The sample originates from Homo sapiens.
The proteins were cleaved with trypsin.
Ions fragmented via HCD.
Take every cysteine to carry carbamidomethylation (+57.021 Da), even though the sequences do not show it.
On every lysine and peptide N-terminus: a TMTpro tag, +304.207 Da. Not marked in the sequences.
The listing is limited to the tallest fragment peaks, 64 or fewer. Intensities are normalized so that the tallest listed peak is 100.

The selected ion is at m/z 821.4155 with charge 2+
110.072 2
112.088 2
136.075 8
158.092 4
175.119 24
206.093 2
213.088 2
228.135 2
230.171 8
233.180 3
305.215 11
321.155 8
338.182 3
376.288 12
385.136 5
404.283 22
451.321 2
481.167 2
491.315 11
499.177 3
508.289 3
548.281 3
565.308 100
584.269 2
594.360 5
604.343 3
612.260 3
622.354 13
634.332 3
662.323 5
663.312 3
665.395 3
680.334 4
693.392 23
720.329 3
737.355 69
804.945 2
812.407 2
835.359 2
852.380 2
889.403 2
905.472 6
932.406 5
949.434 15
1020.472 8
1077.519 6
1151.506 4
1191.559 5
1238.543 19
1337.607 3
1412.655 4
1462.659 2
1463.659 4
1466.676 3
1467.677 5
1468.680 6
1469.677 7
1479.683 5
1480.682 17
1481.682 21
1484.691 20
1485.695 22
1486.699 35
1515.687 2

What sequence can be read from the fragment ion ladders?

Precursor (2+) at m/z 821.4155: neutral mass 1640.816 Da.

y series, read from the C-terminus, beginning at water plus a proton (19.018):
y1 175.119: +156.101 = R
y2 338.182: +163.063 = Y
y4 508.289: +170.107 = possibly A + V, or G + L/I
y5 565.308: +57.019 = G
y6 680.334: +115.026 = a gap consistent with D
y7 737.355: +57.021 = G
y8 852.380: +115.025 = D
y9 949.434: +97.054 = P
y10 1020.472: +71.038 = A
y11 1151.506: +131.034 = M
y12 1238.543: +87.037 = S
From the last y ion to the whole peptide (MH+): 403.28 = V with the terminal +304.21

b ladder from the N-terminus, baseline proton = 1.007:
b1 404.283: +403.276 = V with the terminal +304.21
b2 491.315: +87.032 = S
b3 622.354: +131.039 = M
b4 693.392: +71.038 = A
b6 905.472: +212.080 = possibly D + P
b8 1077.519: +172.047 = possibly D + G
b ion 1191.559: +114.040 = a gap consistent with N, or G + G
From the final b ion to the full peptide (MH+, water subtracted): 432.25 = a gap of unknown composition

Between the cleavages of b 1191.559 and y 508.289, by the precursor mass: 57.02 = G
Between the cleavages of b 1191.559 and y 338.182, by the precursor mass: 113.09 = L/I

Combined: VSMAPDG<gap 115.026>GGLYR. These steps give only the mass of each gap. Read L as L or I.

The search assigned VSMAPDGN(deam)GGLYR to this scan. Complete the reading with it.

N(deam) weighs 115.027, for the gap of 115.026.
Its calculated mass is 1640.815 Da, and the precursor gives 1640.816.

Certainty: very strong, 99%
Peak labels:
- 112.088: imm. R-NH3
- 136.075: imm. Y
- 158.092: y1-NH3
- 175.119: y1
- 213.088: internal PD
- 228.135: internal GGL
- 305.215: whole tag
- 321.155: y2-NH3
- 338.182: y2
- 376.288: a1
- 385.136: internal PDGN(deam)
- 404.283: b1
- 491.315: b2
- 499.177: internal PDGN(deam)GG
- 508.289: y4
- 548.281: y5-NH3
- 565.308: y5
- 594.360: a3
- 604.343: b3-H2O
- 622.354: b3
- 663.312: y6-NH3
- 665.395: a4
- 680.334: y6
- 693.392: b4
- 720.329: y7-NH3
- 737.355: y7
- 812.407: precursor-H2O²⁺
- 835.359: y8-NH3
- 852.380: y8
- 905.472: b6
- 932.406: y9-NH3
- 949.434: y9
- 1020.472: y10
- 1077.519: b8
- 1151.506: y11
- 1191.559: b10
- 1238.543: y12